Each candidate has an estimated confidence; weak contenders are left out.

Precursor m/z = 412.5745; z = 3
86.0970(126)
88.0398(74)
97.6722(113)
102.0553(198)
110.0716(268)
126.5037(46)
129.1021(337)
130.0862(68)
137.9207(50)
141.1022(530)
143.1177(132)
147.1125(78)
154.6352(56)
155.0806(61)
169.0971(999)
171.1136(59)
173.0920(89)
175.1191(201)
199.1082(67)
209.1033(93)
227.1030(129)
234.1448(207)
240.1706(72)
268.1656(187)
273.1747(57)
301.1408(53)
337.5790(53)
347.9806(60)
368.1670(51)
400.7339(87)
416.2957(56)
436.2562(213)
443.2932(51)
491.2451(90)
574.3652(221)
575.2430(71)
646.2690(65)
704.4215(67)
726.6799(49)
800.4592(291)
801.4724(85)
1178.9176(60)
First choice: PAVPAPESAIKR 0.99
Elemental formula: C55H94N16O16 | Explained intensity: 60% | Species: Leishmania tarentolae | Observed mass: 1234.702 Da
Matched peaks:
86.0970(126) (imm L/I)
88.0398(74) (n/a)
97.6722(113) (n/a)
102.0553(198) (imm E)
110.0716(268) (n/a)
126.5037(46) (n/a)
129.1021(337) (n/a)
130.0862(68) (n/a)
137.9207(50) (n/a)
141.1022(530) (a2)
143.1177(132) (internal-AV-CO)
147.1125(78) (n/a)
154.6352(56) (n/a)
155.0806(61) (n/a)
169.0971(999) (b2)
171.1136(59) (internal-AV)
173.0920(89) (n/a)
175.1191(201) (y1)
199.1082(67) (internal-PE-CO)
209.1033(93) (n/a)
227.1030(129) (internal-PE)
234.1448(207) (n/a)
240.1706(72) (a3)
268.1656(187) (b3)
273.1747(57) (n/a)
301.1408(53) (n/a)
337.5790(53) (n/a)
347.9806(60) (n/a)
368.1670(51) (n/a)
400.7339(87) (y7 2+)
416.2957(56) (y3)
436.2562(213) (b5)
443.2932(51) (n/a)
491.2451(90) (n/a)
574.3652(221) (y5)
575.2430(71) (n/a)
646.2690(65) (n/a)
704.4215(67) (n/a)
726.6799(49) (n/a)
800.4592(291) (y7)
801.4724(85) (n/a)
1178.9176(60) (n/a)

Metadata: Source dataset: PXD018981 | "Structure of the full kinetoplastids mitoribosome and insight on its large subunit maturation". Species listed for the study: Leishmania tarentolae and Trypanosoma cruzi cruzi. The sample was digested using trypsin. The data come from Q Exactive.